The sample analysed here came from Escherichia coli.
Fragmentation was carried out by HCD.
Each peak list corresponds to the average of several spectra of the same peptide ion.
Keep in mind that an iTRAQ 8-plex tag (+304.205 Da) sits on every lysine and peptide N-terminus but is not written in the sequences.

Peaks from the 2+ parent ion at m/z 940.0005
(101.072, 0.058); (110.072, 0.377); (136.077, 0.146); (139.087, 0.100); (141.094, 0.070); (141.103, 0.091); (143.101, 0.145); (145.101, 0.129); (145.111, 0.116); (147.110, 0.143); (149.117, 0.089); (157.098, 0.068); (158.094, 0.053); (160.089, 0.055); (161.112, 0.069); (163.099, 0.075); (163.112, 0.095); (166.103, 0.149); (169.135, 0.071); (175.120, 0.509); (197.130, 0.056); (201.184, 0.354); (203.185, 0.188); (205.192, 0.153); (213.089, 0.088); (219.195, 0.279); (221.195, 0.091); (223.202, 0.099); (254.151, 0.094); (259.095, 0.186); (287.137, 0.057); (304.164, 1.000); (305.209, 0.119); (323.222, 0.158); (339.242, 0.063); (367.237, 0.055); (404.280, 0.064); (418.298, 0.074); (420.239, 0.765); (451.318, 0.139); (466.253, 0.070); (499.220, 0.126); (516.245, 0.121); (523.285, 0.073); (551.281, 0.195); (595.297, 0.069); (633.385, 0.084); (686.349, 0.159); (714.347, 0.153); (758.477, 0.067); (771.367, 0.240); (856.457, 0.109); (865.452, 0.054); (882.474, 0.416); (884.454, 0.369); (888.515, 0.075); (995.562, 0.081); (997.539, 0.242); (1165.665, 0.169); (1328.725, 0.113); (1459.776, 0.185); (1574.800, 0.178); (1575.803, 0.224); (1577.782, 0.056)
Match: DMYGLIPVGLPDER
ID confidence: 99%
Mods: only the fixed ones; Calculated monoisotopic mass: 1877.9864 Da; From protein: Formate hydrogenlyase subunit 5 (hycE, P16431); Protein's organism: Escherichia coli; Residues the ladder does not order: P7-V8, G9-L10, P11-D12
Peak annotations:
175.120	y1+
304.164	y2+
516.245	y4+
686.349	y6+
882.474	y8+
995.562	y9+
1165.665	y11+
1328.725	y12+
1459.776	y13+
420.239	b1+
551.281	b2+
714.347	b3+
771.367	b4+
884.454	b5+
997.539	b6+
158.094	y1-NH3+
287.137	y2-NH3+
499.220	y4-NH3+
865.452	y8-NH3+
523.285	a2+
856.457	a5+
157.098	internal VG
169.135	internal PV-CO
197.130	internal PV
213.089	internal PD
254.151	internal PVG
367.237	internal IPVG
136.077	immonium Y
305.209	tag ion